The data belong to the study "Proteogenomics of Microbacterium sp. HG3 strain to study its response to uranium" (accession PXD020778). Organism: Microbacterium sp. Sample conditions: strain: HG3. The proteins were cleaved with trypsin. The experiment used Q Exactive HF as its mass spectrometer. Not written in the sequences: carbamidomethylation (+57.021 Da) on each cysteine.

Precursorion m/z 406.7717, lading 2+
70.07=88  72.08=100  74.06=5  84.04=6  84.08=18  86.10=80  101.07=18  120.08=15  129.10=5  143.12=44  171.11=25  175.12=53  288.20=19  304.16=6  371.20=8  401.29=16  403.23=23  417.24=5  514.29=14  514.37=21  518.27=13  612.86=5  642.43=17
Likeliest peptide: VAQLLIR
P(correct): 0.80
Other contenders: VAQIILR - 0.15
What each peak is for the leading candidate:
ion	m/z
y1	175.12
y2	288.20
y3	401.29
y4	514.37
y5	642.43
b2	171.11
a2	143.12
imm. V	72.08
imm. Q-NH3	84.04
imm. L/I	86.10
imm. Q	101.07